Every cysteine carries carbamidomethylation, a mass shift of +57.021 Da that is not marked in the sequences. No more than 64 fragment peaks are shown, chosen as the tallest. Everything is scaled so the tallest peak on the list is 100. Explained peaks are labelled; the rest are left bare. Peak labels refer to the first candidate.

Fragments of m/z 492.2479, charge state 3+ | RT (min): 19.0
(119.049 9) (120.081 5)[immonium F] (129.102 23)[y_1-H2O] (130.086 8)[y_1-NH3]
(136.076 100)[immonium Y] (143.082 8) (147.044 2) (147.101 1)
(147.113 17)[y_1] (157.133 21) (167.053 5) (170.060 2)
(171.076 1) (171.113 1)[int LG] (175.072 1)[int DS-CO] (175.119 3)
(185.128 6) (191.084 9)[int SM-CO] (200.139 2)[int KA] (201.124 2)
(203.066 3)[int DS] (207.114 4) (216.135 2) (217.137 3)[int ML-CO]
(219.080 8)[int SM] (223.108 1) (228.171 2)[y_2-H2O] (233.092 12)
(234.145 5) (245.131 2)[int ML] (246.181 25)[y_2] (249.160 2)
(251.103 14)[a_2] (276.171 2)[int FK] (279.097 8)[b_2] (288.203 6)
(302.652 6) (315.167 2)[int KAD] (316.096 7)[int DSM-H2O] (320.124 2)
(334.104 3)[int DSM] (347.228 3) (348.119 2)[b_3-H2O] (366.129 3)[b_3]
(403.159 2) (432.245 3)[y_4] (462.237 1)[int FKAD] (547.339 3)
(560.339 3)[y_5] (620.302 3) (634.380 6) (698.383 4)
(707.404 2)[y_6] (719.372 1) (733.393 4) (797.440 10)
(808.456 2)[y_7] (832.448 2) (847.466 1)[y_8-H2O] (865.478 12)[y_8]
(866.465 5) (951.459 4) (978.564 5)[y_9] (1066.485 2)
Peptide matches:
1) YDSMLGTFKADVK	secure
Elemental formula: C66H103N15O21S | Theoretical neutral mass: 1473.7174 Da | Precursor mass error: +3.1 ppm | Intensity explained: 65% | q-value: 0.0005 | Protein match: Glyceraldehyde-3-phosphate dehydrogenase (LOC100829538, A0A0Q3LKL4) | Organism: Brachypodium distachyon | Precursor neutral mass: 1473.722 Da | Residues the ladder does not order: Y1-D2, A10-D11

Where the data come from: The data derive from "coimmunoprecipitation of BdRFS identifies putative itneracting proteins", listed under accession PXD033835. The sample material stems from Brachypodium distachyon. Co-IP eluates run briefly on 12.5% SDS-PAGE, excised as single band, reduced, alkylated, in-gel trypsin digested; nanoLC on C18 PepMap 25 cm, 30 min gradient; Q Exactive HF-X top-15 DDA with HCD. Protease for the digest: trypsin. Fragmentation was done with HCD.